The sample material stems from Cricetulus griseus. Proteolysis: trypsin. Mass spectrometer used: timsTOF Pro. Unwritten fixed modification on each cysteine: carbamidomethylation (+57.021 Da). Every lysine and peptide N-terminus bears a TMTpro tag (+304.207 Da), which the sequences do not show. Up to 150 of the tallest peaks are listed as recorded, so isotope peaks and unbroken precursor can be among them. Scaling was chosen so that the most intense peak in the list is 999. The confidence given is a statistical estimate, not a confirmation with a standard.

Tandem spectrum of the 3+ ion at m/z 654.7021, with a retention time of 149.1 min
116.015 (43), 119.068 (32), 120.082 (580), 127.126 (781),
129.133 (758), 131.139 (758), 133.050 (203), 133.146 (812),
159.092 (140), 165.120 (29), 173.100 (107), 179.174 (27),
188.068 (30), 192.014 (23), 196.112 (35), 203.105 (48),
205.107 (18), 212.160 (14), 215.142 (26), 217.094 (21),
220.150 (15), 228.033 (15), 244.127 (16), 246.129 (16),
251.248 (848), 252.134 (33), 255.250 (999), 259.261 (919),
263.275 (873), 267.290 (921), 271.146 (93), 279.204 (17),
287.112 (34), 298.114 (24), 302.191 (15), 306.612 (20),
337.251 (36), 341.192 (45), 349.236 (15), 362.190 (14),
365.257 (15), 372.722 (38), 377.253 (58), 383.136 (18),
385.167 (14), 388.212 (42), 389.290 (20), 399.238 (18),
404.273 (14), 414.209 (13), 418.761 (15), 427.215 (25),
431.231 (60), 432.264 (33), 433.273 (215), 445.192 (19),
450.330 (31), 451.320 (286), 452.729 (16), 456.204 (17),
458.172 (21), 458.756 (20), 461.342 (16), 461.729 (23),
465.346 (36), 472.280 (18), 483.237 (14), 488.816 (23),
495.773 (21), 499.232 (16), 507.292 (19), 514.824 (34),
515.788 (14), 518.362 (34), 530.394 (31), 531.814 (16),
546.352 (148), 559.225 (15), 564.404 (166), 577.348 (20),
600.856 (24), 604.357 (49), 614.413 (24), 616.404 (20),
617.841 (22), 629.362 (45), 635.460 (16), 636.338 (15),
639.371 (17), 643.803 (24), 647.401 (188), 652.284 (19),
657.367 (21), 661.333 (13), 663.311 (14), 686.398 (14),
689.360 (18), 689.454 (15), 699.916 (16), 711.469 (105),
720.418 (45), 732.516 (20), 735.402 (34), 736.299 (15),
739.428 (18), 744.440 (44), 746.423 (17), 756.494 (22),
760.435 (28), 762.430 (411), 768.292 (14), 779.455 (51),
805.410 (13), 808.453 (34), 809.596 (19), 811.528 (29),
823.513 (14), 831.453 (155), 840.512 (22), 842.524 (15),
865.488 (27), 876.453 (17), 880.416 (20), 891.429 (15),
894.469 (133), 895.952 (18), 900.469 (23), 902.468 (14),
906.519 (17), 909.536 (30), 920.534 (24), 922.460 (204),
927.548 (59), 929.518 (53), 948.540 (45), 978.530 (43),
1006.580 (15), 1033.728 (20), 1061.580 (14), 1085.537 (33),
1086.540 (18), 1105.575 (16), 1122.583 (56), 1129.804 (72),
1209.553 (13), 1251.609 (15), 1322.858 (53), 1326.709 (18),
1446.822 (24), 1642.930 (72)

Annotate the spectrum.
y1 451.320
y2 564.404
y3 711.469
y4 840.512
y5 927.548
b1 433.273
b2 546.352
b3 647.401
b4 762.430
b5 922.460
b7 1122.583
b8 1251.609
y5-H2O 909.536
a2 518.362
a5 894.469
imm(F) 120.082
reporter ion 127.126
reporter ion 129.133
reporter ion 131.139
reporter ion 133.146

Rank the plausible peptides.
QLTDCISEFLK (confident)